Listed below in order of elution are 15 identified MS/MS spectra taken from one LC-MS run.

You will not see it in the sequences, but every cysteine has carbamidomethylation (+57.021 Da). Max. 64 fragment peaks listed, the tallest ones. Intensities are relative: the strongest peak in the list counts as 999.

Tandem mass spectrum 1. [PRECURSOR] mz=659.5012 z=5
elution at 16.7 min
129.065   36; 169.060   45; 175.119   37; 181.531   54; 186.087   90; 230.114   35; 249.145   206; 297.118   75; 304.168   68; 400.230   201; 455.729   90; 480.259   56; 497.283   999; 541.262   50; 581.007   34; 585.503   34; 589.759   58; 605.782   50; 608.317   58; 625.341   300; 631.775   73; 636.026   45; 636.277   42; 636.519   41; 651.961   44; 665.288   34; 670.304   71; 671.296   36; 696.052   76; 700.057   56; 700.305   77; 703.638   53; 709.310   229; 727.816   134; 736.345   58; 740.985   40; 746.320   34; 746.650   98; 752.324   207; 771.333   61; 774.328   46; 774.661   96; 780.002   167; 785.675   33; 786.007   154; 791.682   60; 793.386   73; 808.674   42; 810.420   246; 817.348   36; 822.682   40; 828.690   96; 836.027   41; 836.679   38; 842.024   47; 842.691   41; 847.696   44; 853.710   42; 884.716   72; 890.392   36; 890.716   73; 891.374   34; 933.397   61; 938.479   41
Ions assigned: {"y1": 175.119, "y3": 400.230, "y4": 497.283, "y4++": 249.145, "y5": 625.341, "y7": 810.420, "y8": 938.479, "b7++": 455.729, "b9++": 541.262, "b10++": 605.782, "b11++": 670.304, "b12++": 727.816, "b16+++": 651.961, "b18+++": 709.310, "b19+++": 752.324, "b20+++": 786.007, "b21+++": 828.690, "b22+++": 847.696, "b23+++": 890.392, "y4-NH3": 480.259, "y5-NH3": 608.317, "y7-NH3": 793.386, "QG internal": 186.087, "TQ internal": 230.114}
Possible peptides:
1. QRQPREDGNEEDKENQGDETQGQQPPQR 99%
Modifications: none | Neutral mass: 3292.470 Da

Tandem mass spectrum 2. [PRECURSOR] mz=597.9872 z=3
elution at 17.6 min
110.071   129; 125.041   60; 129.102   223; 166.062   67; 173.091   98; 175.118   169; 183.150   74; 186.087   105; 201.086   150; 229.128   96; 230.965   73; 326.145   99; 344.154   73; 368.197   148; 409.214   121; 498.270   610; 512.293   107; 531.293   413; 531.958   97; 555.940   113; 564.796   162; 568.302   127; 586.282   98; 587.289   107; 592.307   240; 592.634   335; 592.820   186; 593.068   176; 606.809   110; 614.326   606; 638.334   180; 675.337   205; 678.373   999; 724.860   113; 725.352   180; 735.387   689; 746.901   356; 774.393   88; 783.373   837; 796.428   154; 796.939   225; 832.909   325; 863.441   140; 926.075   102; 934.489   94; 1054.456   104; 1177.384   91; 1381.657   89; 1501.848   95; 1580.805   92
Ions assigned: {"y1": 175.118, "y9++": 564.796, "y10++": 614.326, "y11++": 678.373, "y12++": 746.901, "y12+++": 498.270, "y13++": 796.428, "y13+++": 531.293, "b2": 201.086, "a2": 173.091, "precursor-NH3+++": 592.307, "imm(H)": 110.071}
Possible peptides:
1. AEVHKVSRPENEQLR 90%
Modifications: none | Neutral mass: 1790.940 Da

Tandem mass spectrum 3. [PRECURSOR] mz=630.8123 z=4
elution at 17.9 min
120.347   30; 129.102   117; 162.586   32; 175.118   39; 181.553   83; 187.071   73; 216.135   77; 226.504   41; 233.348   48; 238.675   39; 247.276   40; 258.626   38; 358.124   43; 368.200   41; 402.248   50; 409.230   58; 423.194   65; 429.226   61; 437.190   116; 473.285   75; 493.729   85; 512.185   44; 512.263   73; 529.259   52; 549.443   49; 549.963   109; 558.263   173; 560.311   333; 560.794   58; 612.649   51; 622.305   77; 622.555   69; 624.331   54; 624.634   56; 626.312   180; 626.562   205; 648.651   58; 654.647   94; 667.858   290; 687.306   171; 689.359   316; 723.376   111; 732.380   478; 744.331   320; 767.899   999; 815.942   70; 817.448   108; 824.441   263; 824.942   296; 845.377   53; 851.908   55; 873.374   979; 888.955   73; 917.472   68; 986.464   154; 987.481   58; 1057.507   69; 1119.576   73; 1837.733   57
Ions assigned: {"y1": 175.118, "y3": 402.248, "y4": 473.285, "y5": 560.311, "y6": 689.359, "y7": 817.448, "y7++": 409.230, "y10": 1119.576, "y11++": 624.331, "y12++": 667.858, "y13++": 732.380, "y14++": 767.899, "y14+++": 512.263, "y15++": 824.441, "y15+++": 549.963, "y16++": 888.955, "y17++": 917.472, "b4": 429.226, "b5": 558.263, "b6": 687.306, "b7": 744.331, "b8": 873.374, "b8++": 437.190, "b9": 986.464, "b9++": 493.729, "b10": 1057.507, "b10++": 529.259, "y13-H2O++": 723.376, "a8": 845.377, "precursor-H2O++++": 626.312, "precursor-NH3++++": 626.562, "EG internal": 187.071, "SK internal": 216.135, "y15++ isotope": 824.942}
Possible peptides:
1. NRSAEEGELAESKSSQKESAVQR 99%
Modifications: none | Neutral mass: 2519.220 Da

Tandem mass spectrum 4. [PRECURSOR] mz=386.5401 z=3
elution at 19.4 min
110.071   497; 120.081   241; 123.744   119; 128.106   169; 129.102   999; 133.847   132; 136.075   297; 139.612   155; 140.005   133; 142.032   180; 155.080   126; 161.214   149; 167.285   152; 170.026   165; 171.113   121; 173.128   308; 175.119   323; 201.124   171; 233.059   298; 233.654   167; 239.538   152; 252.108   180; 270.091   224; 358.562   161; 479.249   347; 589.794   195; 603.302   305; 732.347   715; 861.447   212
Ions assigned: {"y4": 603.302, "y5": 732.347, "y7++": 479.249, "b2": 201.124, "a2": 173.128}
Possible peptides:
1. VTPKEWRNQ 90%
Modifications: none | Neutral mass: 1156.598 Da

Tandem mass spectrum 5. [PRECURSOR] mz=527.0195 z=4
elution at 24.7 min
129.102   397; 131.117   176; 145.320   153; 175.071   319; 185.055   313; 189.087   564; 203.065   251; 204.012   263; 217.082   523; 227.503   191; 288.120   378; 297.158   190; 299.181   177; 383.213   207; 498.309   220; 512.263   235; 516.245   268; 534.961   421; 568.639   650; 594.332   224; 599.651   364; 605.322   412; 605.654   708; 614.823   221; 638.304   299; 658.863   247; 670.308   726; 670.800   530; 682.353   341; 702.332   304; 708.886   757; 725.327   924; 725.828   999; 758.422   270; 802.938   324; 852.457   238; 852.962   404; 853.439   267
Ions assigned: {"y10++": 594.332, "y12++": 708.886, "y13++": 758.422, "y14+++": 534.961, "y15++": 852.457, "y15+++": 568.639, "b2": 203.065, "b2-H2O": 185.055, "a2": 175.071, "y15++ isotope": 852.962}
Possible peptides:
1. DSAQTSVTQAQREKAELSR 90%
Modifications: none | Neutral mass: 2104.049 Da

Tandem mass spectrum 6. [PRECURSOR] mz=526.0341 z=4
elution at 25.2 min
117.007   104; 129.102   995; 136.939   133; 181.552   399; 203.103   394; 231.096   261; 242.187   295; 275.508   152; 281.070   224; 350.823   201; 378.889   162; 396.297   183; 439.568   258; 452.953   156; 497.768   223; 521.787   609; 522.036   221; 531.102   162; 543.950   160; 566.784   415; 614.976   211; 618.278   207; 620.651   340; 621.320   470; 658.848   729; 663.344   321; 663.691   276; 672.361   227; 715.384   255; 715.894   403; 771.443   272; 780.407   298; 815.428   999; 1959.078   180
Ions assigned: {"y5": 618.278, "y9++": 566.784, "y11++": 658.848, "y11+++": 439.568, "y12++": 715.384, "y14++": 815.428, "y14+++": 543.950, "y16+++": 620.651, "y17+++": 663.344, "b2": 242.187, "b6": 672.361, "precursor-NH3++++": 521.787, "TE-CO internal": 203.103, "TE internal": 231.096, "precursor-NH3++++ isotope": 522.036}
Possible peptides:
1. LKTEAEIALKEKEAENER 90%
Modifications: none | Neutral mass: 2100.107 Da

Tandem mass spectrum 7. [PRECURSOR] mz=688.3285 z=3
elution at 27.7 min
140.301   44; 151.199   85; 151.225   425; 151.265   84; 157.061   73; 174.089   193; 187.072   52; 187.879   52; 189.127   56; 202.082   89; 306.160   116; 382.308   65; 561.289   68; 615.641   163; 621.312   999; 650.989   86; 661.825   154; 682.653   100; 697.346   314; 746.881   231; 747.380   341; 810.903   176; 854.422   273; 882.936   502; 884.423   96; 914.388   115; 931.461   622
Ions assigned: {"y2": 306.160, "y9++": 561.289, "y11++": 661.825, "y12++": 697.346, "y13++": 746.881, "y14++": 810.903, "y15++": 854.422, "y16++": 882.936, "y17++": 931.461, "y17+++": 621.312, "b2": 202.082, "a2": 174.089, "precursor-NH3+++": 682.653, "y13++ isotope": 747.380}
Possible peptides:
1. NSPGSQVASNPRQAAYEMR 99%
Modifications: none | Neutral mass: 2061.964 Da

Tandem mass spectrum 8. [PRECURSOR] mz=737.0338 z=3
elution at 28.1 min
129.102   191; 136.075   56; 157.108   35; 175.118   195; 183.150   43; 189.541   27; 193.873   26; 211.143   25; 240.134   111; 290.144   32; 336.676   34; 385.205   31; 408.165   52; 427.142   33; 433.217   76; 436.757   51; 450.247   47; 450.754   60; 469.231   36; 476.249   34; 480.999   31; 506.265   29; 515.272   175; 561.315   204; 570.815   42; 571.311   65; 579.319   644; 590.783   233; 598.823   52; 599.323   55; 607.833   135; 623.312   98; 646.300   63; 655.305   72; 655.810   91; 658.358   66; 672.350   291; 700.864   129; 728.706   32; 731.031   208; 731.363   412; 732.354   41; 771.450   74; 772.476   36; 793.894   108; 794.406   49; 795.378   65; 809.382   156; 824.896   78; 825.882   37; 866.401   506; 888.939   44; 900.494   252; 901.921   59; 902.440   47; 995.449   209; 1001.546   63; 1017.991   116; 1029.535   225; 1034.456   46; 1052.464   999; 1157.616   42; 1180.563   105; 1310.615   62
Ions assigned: {"y1": 175.118, "y2": 290.144, "y4": 476.249, "y5": 623.312, "y7": 809.382, "y8": 866.401, "y9": 995.449, "y10": 1052.464, "y11": 1180.563, "y11++": 590.783, "y12++": 655.305, "y15++": 824.896, "y16++": 888.939, "b3": 433.217, "b4": 561.315, "b5": 658.358, "b6": 771.450, "b7": 900.494, "b7++": 450.754, "b8": 1029.535, "b8++": 515.272, "b9": 1157.616, "b9++": 579.319, "b10++": 607.833, "b11++": 672.350, "b12++": 700.864, "b14++": 793.894, "b18++": 1017.991, "y1-H2O": 157.108, "y10-H2O": 1034.456, "y12-H2O++": 646.300, "b8-H2O++": 506.265, "b9-NH3++": 570.815, "b10-H2O++": 598.823, "b10-NH3++": 599.323, "b16-NH3++": 902.440, "a8": 1001.546, "precursor-H2O+++": 731.031, "precursor-NH3+++": 731.363, "PL-CO internal": 183.150, "PL internal": 211.143, "PLEE internal": 469.231, "y12++ isotope": 655.810}
Possible peptides:
1. RFEKPLEEKGEGGEFSVDR 90%
Modifications: none | Neutral mass: 2208.080 Da

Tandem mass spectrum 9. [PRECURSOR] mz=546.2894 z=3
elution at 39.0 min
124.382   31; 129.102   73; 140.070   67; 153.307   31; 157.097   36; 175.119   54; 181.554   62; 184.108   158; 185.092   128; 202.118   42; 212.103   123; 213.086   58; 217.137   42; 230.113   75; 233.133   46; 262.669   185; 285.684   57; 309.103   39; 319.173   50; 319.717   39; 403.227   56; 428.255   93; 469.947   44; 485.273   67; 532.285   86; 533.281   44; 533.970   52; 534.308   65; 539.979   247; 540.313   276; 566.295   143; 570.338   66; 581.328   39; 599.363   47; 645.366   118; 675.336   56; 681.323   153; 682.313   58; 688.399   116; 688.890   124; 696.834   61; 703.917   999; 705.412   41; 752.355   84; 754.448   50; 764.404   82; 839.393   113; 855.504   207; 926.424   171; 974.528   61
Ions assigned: {"y1": 175.119, "y3": 403.227, "y3++": 202.118, "y4": 566.295, "y5": 681.323, "y6": 752.355, "y7": 839.393, "y8": 926.424, "b4": 485.273, "b5-NH3": 581.328}
Possible peptides:
1. IEKNILSSADYVER 99%
Modifications: none | Neutral mass: 1635.846 Da

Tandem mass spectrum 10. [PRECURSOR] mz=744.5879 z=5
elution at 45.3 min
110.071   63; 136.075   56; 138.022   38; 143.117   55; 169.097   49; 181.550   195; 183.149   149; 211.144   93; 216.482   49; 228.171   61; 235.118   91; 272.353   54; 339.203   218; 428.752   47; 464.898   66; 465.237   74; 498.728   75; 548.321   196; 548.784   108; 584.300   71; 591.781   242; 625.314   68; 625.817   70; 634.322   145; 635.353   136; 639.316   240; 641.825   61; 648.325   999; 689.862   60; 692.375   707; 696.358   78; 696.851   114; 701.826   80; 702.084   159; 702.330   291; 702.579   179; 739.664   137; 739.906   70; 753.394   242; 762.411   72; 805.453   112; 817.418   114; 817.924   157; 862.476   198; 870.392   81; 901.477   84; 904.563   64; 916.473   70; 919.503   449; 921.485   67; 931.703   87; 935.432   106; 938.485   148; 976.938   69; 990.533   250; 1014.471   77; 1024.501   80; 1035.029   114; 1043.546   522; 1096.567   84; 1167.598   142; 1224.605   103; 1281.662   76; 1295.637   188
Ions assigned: {"y4": 548.321, "y5": 635.353, "y6": 692.375, "y7": 805.453, "y8": 862.476, "y9": 919.503, "y10": 990.533, "y12": 1281.662, "y19++": 938.485, "y21++": 1043.546, "b2": 235.118, "b9": 1014.471, "b11++": 591.781, "b12": 1295.637, "b12++": 648.325, "b13++": 696.851, "b13+++": 464.898, "b14++": 753.394, "b15++": 817.418, "y21-NH3++": 1035.029, "b9-H2O++": 498.728, "b12-H2O++": 639.316, "PA internal": 169.097, "LP-CO internal": 183.149, "LP internal": 211.144, "PLQ internal": 339.203, "imm(H)": 110.071, "imm(Y)": 136.075, "b13+++ isotope": 465.237, "b15++ isotope": 817.924}
Possible peptides:
1. HPEKQGSYSPALPLQPLGGHKGTGYQAGGLGSPYLR 90%
Modifications: none | Neutral mass: 3717.903 Da

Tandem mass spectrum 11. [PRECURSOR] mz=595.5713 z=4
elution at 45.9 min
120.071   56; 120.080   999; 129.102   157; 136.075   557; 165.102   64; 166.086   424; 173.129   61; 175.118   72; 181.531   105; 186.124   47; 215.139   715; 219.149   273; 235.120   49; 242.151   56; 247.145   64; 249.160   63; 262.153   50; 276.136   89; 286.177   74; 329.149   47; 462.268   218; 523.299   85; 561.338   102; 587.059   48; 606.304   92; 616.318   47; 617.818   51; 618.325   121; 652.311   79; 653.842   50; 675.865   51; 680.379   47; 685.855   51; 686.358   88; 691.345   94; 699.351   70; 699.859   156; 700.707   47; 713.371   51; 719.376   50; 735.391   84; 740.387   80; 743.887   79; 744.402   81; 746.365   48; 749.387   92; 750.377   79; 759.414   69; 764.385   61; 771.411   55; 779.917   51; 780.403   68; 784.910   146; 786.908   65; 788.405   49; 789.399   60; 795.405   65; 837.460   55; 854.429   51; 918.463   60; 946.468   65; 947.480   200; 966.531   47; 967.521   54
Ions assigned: {"y1": 175.118, "y4": 462.268, "y5": 561.338, "y12++": 699.351, "y18+++": 713.371, "b2": 242.151, "b13++": 795.405, "b13-NH3++": 786.908}
Possible peptides:
1. QIKILEQENEHLNQTVSSLR 90%
Modifications: none | Neutral mass: 2378.256 Da

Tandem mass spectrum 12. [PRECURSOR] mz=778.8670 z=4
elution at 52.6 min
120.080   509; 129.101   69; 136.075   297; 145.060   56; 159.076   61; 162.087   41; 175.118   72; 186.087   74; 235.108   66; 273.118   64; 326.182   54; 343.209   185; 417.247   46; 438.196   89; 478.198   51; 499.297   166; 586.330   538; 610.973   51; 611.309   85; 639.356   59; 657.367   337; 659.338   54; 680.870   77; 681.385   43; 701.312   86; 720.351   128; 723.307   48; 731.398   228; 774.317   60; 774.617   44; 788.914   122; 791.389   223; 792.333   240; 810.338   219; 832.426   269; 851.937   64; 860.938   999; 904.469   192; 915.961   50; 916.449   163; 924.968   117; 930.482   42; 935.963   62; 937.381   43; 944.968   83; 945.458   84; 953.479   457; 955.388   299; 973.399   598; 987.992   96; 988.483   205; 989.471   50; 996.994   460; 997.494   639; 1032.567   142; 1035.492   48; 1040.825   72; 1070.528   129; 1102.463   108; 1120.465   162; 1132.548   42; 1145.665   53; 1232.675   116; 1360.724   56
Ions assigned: {"y1": 175.118, "y3": 417.247, "y6": 720.351, "y7": 791.389, "y8": 904.469, "y9": 1032.567, "y10": 1145.665, "y11": 1232.675, "y13": 1360.724, "y13++": 680.870, "y14++": 731.398, "y15++": 788.914, "y16++": 832.426, "y17++": 860.938, "y18++": 924.968, "y19++": 953.479, "y20++": 996.994, "y21++": 1070.528, "b5": 438.196, "b10": 723.307, "b11": 810.338, "b12": 973.399, "b13": 1120.465, "y17-H2O++": 851.937, "y18-H2O++": 915.961, "y18-NH3++": 916.449, "y19-NH3++": 944.968, "y20-H2O++": 987.992, "y20-NH3++": 988.483, "b11-H2O": 792.333, "b12-H2O": 955.388, "b13-H2O": 1102.463, "precursor-NH3++++": 774.617, "GS internal": 145.060, "TG internal": 159.076, "GQ internal": 186.087, "FS internal": 235.108, "SGQ internal": 273.118, "imm(F)": 120.080, "imm(Y)": 136.075, "y20++ isotope": 997.494}
Possible peptides:
1. GPGPEGGGGGSYFSGQGSDTGASLKLASSELER 99%
Modifications: none | Neutral mass: 3111.439 Da

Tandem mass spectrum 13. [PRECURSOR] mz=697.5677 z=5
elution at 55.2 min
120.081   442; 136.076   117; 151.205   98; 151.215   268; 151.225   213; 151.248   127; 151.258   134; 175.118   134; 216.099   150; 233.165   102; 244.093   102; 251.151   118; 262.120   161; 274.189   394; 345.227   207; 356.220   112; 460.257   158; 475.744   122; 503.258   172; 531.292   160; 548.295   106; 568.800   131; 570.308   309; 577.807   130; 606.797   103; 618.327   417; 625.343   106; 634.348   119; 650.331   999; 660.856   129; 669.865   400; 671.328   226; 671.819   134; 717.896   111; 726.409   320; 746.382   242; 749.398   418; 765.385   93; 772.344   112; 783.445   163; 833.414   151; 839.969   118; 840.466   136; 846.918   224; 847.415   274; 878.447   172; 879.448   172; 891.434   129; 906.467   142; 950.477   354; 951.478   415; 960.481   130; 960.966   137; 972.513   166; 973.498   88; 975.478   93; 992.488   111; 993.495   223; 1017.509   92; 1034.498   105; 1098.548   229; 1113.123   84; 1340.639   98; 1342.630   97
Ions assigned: {"y1": 175.118, "y3": 345.227, "y4": 460.257, "y5": 531.292, "y6": 618.327, "y7": 746.382, "y8": 833.414, "y10": 1034.498, "y14++": 765.385, "y15++": 846.918, "y17++": 960.481, "b2": 251.151, "b10++": 577.807, "b11++": 634.348, "b12++": 669.865, "b13++": 726.409, "b15++": 839.969, "b19++": 1113.123, "y17-H2O++": 951.478, "b10-H2O++": 568.800, "b11-H2O++": 625.343, "b12-H2O++": 660.856, "b13-NH3++": 717.896, "ADG internal": 244.093, "imm(F)": 120.081, "imm(Y)": 136.076, "b15++ isotope": 840.466, "y15++ isotope": 847.415}
Possible peptides:
1. LHNKPTFSQTIALLNIYRNPQNSSQSADGLR 99%
Modifications: none | Neutral mass: 3482.802 Da

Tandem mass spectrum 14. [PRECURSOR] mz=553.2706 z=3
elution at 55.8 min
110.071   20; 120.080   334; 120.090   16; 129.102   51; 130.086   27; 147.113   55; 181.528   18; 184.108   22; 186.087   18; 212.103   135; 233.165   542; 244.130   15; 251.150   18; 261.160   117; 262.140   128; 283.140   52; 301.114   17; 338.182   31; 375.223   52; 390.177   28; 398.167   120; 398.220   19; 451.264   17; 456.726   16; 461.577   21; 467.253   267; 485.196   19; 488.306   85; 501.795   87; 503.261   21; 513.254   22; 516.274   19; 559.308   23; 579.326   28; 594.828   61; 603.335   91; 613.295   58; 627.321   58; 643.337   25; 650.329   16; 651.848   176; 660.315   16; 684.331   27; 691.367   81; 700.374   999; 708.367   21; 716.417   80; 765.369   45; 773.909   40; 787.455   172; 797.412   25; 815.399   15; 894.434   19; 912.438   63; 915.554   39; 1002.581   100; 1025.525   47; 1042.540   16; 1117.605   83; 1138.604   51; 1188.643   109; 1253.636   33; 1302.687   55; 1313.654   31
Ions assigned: {"y3": 390.177, "y4": 503.261, "y5": 650.329, "b3": 338.182, "b4": 451.264, "b5": 579.326, "b6": 708.367, "imm(H)": 110.071, "imm(F)": 120.080}
Possible peptides:
1. SLHLQEGQDFLHFS 90%
Modifications: none | Neutral mass: 1656.790 Da

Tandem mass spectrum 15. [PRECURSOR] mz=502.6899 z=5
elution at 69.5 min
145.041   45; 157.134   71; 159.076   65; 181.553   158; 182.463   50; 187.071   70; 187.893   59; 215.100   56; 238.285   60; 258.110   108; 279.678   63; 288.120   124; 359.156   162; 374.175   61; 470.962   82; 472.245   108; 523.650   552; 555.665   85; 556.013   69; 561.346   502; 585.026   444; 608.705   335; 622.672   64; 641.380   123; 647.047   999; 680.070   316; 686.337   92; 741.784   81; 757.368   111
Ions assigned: {"y5++": 279.678, "y12+++": 470.962, "y14+++": 523.650, "y15+++": 561.346, "y16+++": 585.026, "y17+++": 608.705, "y18+++": 647.047, "y19+++": 680.070, "b2": 159.076, "b3": 288.120, "b4": 359.156, "b5": 472.245, "b7": 686.337, "b8": 757.368, "GE internal": 187.071, "GEA internal": 258.110}
Possible peptides:
1. TGEAIVDAALSALRQLVKDRLGGR 90%
Modifications: none | Neutral mass: 2508.413 Da

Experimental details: Organism: Homo sapiens. The study asks whether N-terminal cysteine proteins are acetylated by NatA or oxidised by the oxygen-sensing enzyme ADO. Here, FLAG-tagged JunB was immunoprecipitated from ADO knockout HAP1 cells treated with control siRNA or siRNA against NAA10 or NAA20, with two biological replicates each. The JunB N-terminal acetylation status was then determined by LC-MS/MS. Flag-Trap immunoprecipitation of JUNB-FLAG, on-bead reduction (DTT), alkylation (chloroacetamide), overnight Arg-C digestion, C18 desalting; nanoLC (Ultimate 3000, EASY-spray) coupled to Orbitrap Eclipse, label-free DDA. Instrument used: Orbitrap Eclipse. Fragmentation used: HCD.